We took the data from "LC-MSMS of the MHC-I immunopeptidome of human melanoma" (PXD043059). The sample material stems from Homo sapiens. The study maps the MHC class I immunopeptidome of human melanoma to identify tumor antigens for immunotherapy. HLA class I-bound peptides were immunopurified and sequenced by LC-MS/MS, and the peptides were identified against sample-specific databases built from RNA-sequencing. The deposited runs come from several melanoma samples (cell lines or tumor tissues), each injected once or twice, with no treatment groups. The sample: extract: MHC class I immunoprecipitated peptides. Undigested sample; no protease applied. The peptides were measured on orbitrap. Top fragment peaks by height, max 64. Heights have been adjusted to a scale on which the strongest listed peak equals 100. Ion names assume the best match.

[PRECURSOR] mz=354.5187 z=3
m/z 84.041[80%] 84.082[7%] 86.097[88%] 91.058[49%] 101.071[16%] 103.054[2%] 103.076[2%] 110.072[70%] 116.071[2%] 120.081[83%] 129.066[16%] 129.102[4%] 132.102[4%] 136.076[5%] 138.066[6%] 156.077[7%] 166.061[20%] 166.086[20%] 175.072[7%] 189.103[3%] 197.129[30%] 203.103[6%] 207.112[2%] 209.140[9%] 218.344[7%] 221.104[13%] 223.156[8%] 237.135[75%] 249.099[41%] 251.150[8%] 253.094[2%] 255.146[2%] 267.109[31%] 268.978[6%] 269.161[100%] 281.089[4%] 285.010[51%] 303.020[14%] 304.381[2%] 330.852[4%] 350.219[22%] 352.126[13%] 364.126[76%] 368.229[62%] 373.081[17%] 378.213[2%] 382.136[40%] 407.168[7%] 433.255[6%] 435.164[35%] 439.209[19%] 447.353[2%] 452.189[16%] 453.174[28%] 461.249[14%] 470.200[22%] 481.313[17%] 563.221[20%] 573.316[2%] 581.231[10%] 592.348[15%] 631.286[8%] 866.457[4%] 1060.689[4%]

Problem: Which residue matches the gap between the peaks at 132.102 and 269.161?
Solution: A difference of 137.059 is observed; it matches histidine (H), residue mass 137.059.

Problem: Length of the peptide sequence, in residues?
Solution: Residues: 9.

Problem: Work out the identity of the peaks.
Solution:
132.102 → y1 +I
269.161 → y2 +H
368.229 → y3 +V
481.313 → y4 +I
267.109 → b2 +EH
382.136 → b3 +D
453.174 → b4 +A
581.231 → b5 +Q
251.150 → y2-H2O
350.219 → y3-H2O
592.348 → y5-NH3
249.099 → b2-H2O
364.126 → b3-H2O
435.164 → b4-H2O
563.221 → b5-H2O
209.140 → internal-VH-CO
237.135 → internal-VH
253.094 → internal-HD
452.189 → internal-HDAQ
86.097 → imm. L/I
101.071 → imm. Q
110.072 → imm. H

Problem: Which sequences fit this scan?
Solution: EHDAQIVHI (99%)

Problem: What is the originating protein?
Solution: Roquin-2 (RC3H2, Q9HBD1), residues 279 to 287.

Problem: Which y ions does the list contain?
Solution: y1, y2, y3 and y4.

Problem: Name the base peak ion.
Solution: The annotation at m/z 269.161 is y2, which stands for the last 2 residues (HI), charge 1+.

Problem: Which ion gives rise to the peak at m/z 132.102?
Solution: Peak m/z 132.102 -> y1: the last residue (I), charge 1+.